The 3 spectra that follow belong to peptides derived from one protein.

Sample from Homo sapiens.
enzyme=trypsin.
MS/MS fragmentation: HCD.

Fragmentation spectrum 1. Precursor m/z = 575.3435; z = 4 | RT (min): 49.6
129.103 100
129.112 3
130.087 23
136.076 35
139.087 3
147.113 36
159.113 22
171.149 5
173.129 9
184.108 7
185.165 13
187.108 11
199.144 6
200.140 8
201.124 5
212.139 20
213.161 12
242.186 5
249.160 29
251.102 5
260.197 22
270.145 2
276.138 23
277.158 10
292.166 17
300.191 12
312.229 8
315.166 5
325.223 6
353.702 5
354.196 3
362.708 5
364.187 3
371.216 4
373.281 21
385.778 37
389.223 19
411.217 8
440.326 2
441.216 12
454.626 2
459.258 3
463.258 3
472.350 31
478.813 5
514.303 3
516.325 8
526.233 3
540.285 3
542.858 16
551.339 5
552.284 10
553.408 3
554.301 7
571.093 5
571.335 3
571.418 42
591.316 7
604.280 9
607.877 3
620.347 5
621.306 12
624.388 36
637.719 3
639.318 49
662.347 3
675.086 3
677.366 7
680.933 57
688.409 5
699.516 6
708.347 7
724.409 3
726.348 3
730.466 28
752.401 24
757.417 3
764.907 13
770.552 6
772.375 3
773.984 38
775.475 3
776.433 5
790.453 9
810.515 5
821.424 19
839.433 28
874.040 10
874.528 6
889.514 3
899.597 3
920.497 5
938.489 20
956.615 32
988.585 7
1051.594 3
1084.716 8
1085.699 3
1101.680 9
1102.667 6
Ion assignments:
y1-H2O 129.103
y1-NH3 130.087
imm(Y) 136.076
y1 147.113
internal-SV-CO 159.113
internal-VV-CO 171.149
internal-SL-CO 173.129
internal-VL-CO 185.165
internal-SV 187.108
internal-VV 199.144
internal-AK 200.140
internal-SL 201.124
b2-CH4SO 212.139
internal-VL 213.161
y2-H2O 242.186
internal-YS 251.102
y2 260.197
b2 276.138
internal-YK 292.166
internal-LSV 300.191
internal-VVL 312.229
internal-KGE 315.166
b3-CH4SO 325.223
internal-LYS 364.187
b3-H2O 371.216
y3 373.281
y7++ 385.778
b3 389.223
b7-H2O++ 411.217
internal-KVVL 440.326
internal-SVLY 463.258
y4 472.350
y9++ 478.813
y14+++ 516.325
y10++ 542.858
b4 552.284
precursor-NH3++++ 571.093
y5 571.418
b5-H2O 621.306
y11++ 624.388
b5 639.318
y18+++ 675.086
y12++ 680.933
b6-CH4SO 688.409
y6 699.516
a6 724.409
y13++ 730.466
b6 752.401
b13++ 764.907
y7 770.552
y14++ 773.984
b7-H2O 821.424
b7 839.433
y16++ 874.040
y8 899.597
b8-H2O 920.497
y9 956.615
b9 1051.594
y10 1084.716
Interpretation: M[Oxidation]KLYSLSVLYKGEAKVVLLK - 99%

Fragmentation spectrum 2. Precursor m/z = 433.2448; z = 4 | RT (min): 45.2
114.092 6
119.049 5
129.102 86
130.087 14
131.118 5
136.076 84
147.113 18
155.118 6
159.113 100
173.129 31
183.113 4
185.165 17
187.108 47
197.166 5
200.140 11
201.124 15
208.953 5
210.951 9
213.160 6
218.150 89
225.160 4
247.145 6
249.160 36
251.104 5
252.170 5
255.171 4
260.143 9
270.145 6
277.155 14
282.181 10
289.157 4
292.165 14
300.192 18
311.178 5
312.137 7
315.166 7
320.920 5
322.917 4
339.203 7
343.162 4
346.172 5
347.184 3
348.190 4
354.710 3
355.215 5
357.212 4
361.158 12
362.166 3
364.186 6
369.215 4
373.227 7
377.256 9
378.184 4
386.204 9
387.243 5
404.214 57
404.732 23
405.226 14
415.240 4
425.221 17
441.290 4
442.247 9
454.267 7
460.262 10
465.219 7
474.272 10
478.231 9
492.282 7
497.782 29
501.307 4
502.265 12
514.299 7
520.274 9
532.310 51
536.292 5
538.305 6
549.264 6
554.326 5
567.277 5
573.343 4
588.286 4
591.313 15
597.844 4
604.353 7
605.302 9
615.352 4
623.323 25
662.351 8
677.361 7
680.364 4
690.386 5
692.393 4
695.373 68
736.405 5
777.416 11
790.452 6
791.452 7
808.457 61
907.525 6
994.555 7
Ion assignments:
y1-H2O 129.102
y1-NH3 130.087
imm(Y) 136.076
y1 147.113
internal-SV-CO 159.113
internal-VL-CO 185.165
internal-SV 187.108
y2-H2O 200.140
y2-NH3 201.124
internal-VL 213.160
y2 218.150
internal-LY-CO 249.160
internal-YS 251.104
b2 260.143
internal-LY 277.155
internal-LSV-H2O 282.181
internal-YK 292.165
internal-LSV 300.192
internal-KGE 315.166
y6++ 348.190
b3-H2O 355.215
internal-LYS 364.186
b3 373.227
y4-H2O 386.204
y4 404.214
y7++ 404.732
y8++ 454.267
internal-YKGE 478.231
internal-KLYS 492.282
y9++ 497.782
y5-H2O 514.299
y5 532.310
b4 536.292
y10++ 554.326
b10-NH3++ 591.313
y11++ 597.844
b5 623.323
y6-H2O 677.361
b12++ 692.393
y6 695.373
b6 736.405
y7-H2O 790.452
y14-NH3++ 791.452
y7 808.457
y8 907.525
y9 994.555
Interpretation: MKLYSLSVLYKGEAK - 99%

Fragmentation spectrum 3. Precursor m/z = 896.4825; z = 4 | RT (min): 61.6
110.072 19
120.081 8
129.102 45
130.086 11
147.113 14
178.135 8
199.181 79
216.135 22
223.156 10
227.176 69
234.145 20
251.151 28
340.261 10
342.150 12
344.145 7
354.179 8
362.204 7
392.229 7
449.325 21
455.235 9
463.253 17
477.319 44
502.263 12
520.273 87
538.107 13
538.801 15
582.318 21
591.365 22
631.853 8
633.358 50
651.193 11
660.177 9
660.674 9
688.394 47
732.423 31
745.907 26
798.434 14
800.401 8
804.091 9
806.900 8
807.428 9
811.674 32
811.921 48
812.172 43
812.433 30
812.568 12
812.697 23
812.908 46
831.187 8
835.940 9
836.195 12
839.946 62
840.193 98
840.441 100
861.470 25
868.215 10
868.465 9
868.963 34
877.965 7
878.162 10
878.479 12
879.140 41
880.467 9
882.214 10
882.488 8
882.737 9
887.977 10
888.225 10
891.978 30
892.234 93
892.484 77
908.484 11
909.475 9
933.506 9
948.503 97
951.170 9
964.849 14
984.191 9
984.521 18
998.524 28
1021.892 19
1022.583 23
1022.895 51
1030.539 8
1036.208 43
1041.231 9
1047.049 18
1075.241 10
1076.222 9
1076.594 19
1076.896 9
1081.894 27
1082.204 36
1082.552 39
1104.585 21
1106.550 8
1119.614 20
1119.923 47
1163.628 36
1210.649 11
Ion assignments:
imm(H) 110.072
y1-H2O 129.102
y1-NH3 130.086
y1 147.113
a2 199.181
y2-H2O 216.135
internal-LH-CO 223.156
b2 227.176
y2 234.145
internal-LH 251.151
b3 340.261
internal-LDD 344.145
y3 362.204
a4 449.325
y4 463.253
b4 477.319
y5-H2O 502.263
y5 520.273
y10++ 538.801
y11++ 582.318
b5 591.365
y12++ 631.853
y6 633.358
y13++ 688.394
y7 732.423
y14++ 745.907
b21+++ 807.428
y29++++ 811.674
y29++++ iso1 811.921
y29++++ iso2 812.172
y30++++ 839.946
y30++++ iso1 840.193
y30++++ iso2 840.441
y8 861.470
y31++++ 868.215
y31++++ iso1 868.465
b15++ 868.963
b23+++ 879.140
precursor-H2O++++ 891.978
precursor-NH3++++ 892.234
precursor-NH3++++ iso1 892.484
y9 948.503
b25+++ 951.170
b26+++ 984.191
b26+++ iso1 984.521
b27+++ 1021.892
y28+++ 1036.208
b18++ 1047.049
y10 1076.594
y29+++ 1081.894
y11 1163.628
b21++ 1210.649
Interpretation: IILHNTMESLLERGEKLDDLVSKSEVLGTQSK - 99%

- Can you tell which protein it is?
  Synaptobrevin homolog YKT6 (YKT6, O15498).

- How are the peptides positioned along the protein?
  MKLYSLSVLYKGEAK (1-15), MKLYSLSVLYKGEAKVVLLK (1-20), IILHNTMESLLERGEKLDDLVSKSEVLGTQSK (151-182).

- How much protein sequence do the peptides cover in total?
  52 of 198 residues, which is 26%.